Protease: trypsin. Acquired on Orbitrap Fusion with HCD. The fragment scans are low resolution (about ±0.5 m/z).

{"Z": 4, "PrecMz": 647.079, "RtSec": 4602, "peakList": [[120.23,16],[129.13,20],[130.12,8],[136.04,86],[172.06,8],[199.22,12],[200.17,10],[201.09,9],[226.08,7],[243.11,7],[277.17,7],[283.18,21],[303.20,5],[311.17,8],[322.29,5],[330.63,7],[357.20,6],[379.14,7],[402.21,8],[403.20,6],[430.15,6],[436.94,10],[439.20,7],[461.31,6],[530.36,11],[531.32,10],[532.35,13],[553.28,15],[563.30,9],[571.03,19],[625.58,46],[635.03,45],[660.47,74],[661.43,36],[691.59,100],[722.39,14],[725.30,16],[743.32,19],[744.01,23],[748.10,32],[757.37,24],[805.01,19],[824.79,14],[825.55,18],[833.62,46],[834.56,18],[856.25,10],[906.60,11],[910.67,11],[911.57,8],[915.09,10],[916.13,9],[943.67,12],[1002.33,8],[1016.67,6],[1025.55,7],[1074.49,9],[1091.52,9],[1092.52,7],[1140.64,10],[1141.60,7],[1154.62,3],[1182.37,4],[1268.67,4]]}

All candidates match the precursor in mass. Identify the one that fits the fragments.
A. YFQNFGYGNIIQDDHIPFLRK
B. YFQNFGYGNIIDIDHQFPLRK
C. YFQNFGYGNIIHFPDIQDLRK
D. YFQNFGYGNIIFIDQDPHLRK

A, YFQNFGYGNIIQDDHIPFLRK. Matched b and y ions by option: 25 for A, 21 for B, 20 for C and 19 for D.

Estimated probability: 0.99
Fragment assignments: 120.23 imm. F; 129.13 y1-H2O; 136.04 imm. Y; 277.17 b4^2; 283.18 a2; 303.20 y2; 311.17 b2; 330.63 y5^2; 439.20 b3; 553.28 b4; 563.30 y4; 571.03 y9^2; 635.03 y10^2; 660.47 y5; 661.43 y5 isotope; 691.59 y11^2; 748.10 y12^2; 757.37 b6; 805.01 y13^2; 833.62 y14^2; 910.67 y7; 915.09 y15^2; 943.67 y16^2; 1025.55 y8; 1074.49 b9-NH3 or y18^2; 1091.52 b9; 1092.52 b9 isotope; 1140.64 y9; 1141.60 y9 isotope; 1268.67 y10